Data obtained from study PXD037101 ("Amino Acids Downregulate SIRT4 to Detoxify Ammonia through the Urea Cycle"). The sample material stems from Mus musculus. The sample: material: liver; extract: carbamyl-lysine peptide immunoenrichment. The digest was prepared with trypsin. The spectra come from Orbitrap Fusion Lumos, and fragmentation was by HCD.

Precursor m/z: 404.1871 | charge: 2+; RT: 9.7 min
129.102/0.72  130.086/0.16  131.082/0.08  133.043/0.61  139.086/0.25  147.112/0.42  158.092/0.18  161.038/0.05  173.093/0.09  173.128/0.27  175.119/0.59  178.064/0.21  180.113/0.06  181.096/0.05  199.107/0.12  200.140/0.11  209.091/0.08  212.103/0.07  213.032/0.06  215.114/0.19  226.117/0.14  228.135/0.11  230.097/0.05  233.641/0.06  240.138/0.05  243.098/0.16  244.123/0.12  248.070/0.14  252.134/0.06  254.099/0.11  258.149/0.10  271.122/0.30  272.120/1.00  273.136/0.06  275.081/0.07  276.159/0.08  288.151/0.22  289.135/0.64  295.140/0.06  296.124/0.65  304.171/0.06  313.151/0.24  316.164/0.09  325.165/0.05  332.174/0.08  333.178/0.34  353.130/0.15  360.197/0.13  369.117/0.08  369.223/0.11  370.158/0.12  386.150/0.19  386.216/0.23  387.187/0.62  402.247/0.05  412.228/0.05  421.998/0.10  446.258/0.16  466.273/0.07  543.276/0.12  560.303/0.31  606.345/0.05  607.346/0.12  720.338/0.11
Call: SC[Carbamidomethyl]NLGEK
Confidence: very strong
Modifications: carbamidomethylation on C2
Elemental formula: C31H54N10O13S
Calculated mass: 806.3593 Da
Mass error: +0.5 ppm
Share of listed intensity explained: 27%
Backbone bonds with an ion: 6 of 6
Species: Mus musculus
Cleavage: one end was not made by the enzyme
Residues whose order the peaks leave open: none
What each peak is: y1-H2O at 129.102; y1-NH3 at 130.086; imm(C(cam)) at 133.043; y1 at 147.112; b2 at 248.070; y2-H2O at 258.149; y2 at 276.159; y3 at 333.178; y4 at 446.258; y5-NH3 at 543.276; y5 at 560.303; y6 at 720.338